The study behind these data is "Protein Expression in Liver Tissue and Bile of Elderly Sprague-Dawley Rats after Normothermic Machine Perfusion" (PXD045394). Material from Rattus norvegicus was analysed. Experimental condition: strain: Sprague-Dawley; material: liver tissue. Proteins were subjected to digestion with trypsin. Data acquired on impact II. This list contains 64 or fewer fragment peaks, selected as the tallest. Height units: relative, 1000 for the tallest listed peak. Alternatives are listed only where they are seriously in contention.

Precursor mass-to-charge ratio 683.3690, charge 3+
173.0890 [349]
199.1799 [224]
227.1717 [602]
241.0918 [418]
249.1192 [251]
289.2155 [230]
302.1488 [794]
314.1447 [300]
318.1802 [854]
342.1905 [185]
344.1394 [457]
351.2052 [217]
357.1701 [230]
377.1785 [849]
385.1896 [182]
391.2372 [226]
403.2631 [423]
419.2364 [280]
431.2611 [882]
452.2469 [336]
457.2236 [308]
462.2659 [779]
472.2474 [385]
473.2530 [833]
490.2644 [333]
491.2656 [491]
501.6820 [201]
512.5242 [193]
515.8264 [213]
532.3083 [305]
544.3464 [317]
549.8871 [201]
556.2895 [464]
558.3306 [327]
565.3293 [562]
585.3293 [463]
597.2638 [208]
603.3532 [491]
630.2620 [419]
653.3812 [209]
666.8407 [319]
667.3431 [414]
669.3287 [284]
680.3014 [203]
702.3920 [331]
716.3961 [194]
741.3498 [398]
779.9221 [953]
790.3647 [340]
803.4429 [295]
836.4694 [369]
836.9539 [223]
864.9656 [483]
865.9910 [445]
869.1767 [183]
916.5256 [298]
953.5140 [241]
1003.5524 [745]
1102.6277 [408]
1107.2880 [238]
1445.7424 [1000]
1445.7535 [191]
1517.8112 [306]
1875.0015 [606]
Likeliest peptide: ATFGLILDDVSLTHLTFGK
Certainty: 99%
PTMs: none; Chemical formula: C95H150N22O28; Mass error: -6.7 ppm; Cleavages seen: 14 of 18; Residues the ladder does not order: A1-T2, F17-K19
Explained peaks: 351.2052 y3+; 452.2469 y4+; 565.3293 y5+; 702.3920 y6+; 803.4429 y7+; 916.5256 y8+; 1003.5524 y9+; 1102.6277 y10+; 666.8407 y12++; 1445.7535 y13+; 779.9221 y14++; 836.4694 y15++; 864.9656 y16++; 173.0890 b2+; 377.1785 b4+; 490.2644 b5+; 603.3532 b6+; 302.1488 b3-H2O+; 472.2474 b5-H2O+; 585.3293 b6-H2O+; 462.2659 a5+; 318.1802 internal-FGL; 431.2611 internal-FGLI; 667.3431 y12++ 13C